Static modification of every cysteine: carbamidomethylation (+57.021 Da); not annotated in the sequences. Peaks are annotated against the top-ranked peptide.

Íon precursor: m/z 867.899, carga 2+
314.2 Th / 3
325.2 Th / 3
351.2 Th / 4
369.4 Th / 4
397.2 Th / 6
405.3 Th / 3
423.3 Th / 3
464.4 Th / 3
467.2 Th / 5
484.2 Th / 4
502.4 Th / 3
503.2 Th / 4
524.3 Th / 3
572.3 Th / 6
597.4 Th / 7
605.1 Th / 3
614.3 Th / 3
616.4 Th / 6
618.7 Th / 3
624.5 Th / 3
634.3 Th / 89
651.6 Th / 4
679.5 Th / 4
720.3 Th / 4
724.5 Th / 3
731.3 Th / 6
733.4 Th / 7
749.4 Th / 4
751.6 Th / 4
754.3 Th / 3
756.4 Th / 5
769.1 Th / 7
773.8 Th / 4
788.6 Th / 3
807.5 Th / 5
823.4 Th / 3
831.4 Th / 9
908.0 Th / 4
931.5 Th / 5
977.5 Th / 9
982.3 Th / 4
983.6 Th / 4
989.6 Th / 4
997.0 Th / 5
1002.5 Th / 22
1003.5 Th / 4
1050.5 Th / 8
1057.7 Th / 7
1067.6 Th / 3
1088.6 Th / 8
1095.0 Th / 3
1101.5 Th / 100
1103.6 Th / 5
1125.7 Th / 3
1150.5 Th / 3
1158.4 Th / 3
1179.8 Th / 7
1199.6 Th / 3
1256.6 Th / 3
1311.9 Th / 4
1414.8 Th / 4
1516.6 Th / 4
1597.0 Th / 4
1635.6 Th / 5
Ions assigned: 634.3 = y6; 733.4 = y7 +V; 1050.5 = y10 +ADM; 679.5 = y13++ +HVA; 614.3 = b5; 756.4 = b7 +AA; 1002.5 = b9 +DM; 1101.5 = b10 +V; 1414.8 = b13 +PSE; 616.4 = y6-H2O; 1103.6 = y11-H2O; 1003.5 = b9 13C
Candidate peptides:
#1 MFVHVAADMVPSETSN	90%
Intensity explained: 54%
Cleavages seen: 7 of 15
Neutral mass: 1733.783 Da

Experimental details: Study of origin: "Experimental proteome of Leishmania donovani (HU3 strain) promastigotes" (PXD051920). Sample from Leishmania donovani. Sample details: strain: HU3; material: promastigote cells; time: mid-logarithmic growth phase; medium: RPMI with 10% fetal bovine serum and hemin. Enzyme: trypsin. MS/MS acquired on LTQ Orbitrap Velos. MS2 resolution: low (0.5 m/z tolerance).